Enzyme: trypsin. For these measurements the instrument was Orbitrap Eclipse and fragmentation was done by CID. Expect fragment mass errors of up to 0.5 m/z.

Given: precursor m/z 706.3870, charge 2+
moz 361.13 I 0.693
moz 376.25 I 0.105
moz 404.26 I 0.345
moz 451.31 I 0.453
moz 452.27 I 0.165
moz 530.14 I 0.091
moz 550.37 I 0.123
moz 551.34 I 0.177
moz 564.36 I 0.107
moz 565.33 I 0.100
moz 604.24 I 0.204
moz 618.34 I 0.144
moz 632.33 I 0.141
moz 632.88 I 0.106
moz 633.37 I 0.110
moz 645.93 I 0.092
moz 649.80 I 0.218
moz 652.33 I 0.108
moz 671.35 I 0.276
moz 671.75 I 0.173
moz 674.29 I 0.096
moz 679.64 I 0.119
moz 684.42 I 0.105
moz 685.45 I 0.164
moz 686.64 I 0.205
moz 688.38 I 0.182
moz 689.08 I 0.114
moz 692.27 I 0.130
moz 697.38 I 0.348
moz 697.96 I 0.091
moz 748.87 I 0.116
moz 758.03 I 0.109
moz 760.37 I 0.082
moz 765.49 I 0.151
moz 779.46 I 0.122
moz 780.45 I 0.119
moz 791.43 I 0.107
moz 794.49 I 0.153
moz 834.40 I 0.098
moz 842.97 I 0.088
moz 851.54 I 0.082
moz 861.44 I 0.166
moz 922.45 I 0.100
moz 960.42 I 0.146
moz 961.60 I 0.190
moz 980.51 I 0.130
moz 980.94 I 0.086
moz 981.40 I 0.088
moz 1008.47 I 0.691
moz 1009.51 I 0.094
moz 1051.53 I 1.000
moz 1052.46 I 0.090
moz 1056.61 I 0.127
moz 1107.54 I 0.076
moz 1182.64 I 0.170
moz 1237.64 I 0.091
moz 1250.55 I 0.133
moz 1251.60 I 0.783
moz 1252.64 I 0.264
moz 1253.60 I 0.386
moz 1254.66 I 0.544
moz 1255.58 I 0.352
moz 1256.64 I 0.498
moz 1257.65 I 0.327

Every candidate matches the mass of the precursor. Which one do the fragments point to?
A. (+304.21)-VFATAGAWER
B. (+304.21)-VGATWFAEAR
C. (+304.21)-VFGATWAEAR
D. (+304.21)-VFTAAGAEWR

Result: D, (+304.21)-VFTAAGAEWR.

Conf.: 0.99
Fragment annotation:
361.13 y2
376.25 a1
404.26 b1
551.34 b2
618.34 y5
652.33 b3
671.35 y6-18
697.38 p-18^2
760.37 y7
794.49 b5
851.54 b6
861.44 y8
922.45 b7
1008.47 y9
1009.51 y9 13C
1051.53 b8
1052.46 b8 13C
1237.64 b9